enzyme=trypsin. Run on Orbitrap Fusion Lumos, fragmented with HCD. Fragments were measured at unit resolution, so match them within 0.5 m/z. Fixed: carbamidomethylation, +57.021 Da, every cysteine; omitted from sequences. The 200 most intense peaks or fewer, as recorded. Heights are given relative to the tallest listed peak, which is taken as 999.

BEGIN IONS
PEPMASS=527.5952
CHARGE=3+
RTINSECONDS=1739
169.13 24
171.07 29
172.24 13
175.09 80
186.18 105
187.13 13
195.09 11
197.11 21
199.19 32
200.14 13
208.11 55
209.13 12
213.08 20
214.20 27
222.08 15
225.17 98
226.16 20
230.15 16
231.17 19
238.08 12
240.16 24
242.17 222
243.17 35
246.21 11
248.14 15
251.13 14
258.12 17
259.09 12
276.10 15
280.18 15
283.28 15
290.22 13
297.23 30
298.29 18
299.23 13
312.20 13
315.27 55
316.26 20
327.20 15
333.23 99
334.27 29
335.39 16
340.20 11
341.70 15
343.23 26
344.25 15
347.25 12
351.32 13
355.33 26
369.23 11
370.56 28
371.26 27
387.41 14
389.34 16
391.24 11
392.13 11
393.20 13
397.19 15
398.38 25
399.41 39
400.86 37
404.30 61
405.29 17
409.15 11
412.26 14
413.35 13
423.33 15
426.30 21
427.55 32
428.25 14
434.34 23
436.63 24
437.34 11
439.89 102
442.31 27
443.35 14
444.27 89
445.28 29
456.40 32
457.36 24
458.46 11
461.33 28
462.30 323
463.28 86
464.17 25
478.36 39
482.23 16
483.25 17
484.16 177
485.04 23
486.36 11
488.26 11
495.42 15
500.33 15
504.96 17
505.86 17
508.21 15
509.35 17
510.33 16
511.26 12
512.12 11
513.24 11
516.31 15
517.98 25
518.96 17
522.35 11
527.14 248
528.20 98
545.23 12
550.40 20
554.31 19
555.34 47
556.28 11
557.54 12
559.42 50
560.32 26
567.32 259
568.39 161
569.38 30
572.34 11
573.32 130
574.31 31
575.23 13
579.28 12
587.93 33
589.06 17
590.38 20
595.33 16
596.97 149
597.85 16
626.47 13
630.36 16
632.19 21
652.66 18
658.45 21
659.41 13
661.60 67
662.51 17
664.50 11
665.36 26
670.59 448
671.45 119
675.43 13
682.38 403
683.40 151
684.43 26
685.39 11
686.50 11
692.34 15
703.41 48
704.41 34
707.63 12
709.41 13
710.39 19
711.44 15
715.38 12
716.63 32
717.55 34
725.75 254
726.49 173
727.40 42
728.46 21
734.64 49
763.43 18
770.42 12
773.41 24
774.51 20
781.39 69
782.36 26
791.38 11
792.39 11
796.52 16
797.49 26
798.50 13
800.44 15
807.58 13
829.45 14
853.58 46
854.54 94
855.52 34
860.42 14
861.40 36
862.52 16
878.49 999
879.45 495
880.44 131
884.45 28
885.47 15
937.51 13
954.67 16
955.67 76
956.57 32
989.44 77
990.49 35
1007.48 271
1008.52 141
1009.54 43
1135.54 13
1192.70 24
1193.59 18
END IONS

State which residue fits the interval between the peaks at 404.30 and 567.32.
The peaks are 163.02 apart, matching tyrosine (Y) with residue mass 163.06.

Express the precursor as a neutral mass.
Applying (m/z − 1.00728) × 3 yields 1579.764 Da.

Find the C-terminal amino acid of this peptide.
It is arginine (R).

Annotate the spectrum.
175.09 [y1]; 214.20 [a2]; 225.17 [b2-NH3]; 242.17 [b2]; 371.26 [b3-H2O]; 400.86 [b7++]; 404.30 [y3]; 405.29 [y3 isotope]; 439.89 [y7++]; 567.32 [y4]; 596.97 [y10++]; 665.36 [y5-NH3]; 670.59 [y11++]; 682.38 [y5]; 683.40 [y5 isotope]; 703.41 [b6]; 781.39 [y6]; 782.36 [y6 isotope]; 878.49 [y7]; 879.45 [y7 isotope]; 1007.48 [y8]; 1008.52 [y8 isotope]; 1192.70 [y10]; 1193.59 [y10 isotope]

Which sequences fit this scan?
LQFGKEPVDYNDR
Confidence: near certain, 99%